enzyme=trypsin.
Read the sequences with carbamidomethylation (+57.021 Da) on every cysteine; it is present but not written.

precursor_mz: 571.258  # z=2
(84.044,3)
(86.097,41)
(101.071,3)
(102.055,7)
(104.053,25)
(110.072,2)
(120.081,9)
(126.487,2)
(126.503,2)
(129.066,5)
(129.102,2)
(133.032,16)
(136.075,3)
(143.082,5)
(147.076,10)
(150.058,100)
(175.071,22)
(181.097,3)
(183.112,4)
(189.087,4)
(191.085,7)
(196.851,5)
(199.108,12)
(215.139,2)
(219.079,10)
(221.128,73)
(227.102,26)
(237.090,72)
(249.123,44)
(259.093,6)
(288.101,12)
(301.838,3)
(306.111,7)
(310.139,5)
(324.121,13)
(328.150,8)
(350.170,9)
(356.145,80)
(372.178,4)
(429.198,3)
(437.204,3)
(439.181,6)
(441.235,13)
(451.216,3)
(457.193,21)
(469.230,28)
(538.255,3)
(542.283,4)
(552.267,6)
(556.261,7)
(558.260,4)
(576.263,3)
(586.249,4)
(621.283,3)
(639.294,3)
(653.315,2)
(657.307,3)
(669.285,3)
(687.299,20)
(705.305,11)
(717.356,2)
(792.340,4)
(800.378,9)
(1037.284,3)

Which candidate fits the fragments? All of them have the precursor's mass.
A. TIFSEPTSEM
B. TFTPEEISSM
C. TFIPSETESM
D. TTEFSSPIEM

B (TFTPEEISSM).

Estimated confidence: 0.99
Ions assigned: 84.044 is Imm-E-H2O | 86.097 is Imm-L/I | 102.055 is Imm-E | 104.053 is Imm-M | 120.081 is Imm-F | 147.076 is int SS-CO | 150.058 is y1 | 175.071 is int SS | 181.097 is int TP-H2O | 199.108 is int TP | 219.079 is y2-H2O | 221.128 is a2 | 227.102 is int PE | 237.090 is y2 | 249.123 is b2 | 259.093 is int EE | 306.111 is y3-H2O | 310.139 is int TPE-H2O | 324.121 is y3 | 328.150 is int TPE | 350.170 is b3 | 356.145 is int PEE | 372.178 is int EEI | 437.204 is y4 | 457.193 is int TPEE | 469.230 is int PEEI | 556.261 is int PEEIS | 558.260 is b5-H2O | 576.263 is b5 | 687.299 is b6-H2O | 705.305 is b6 | 792.340 is y7 | 800.378 is b7-H2O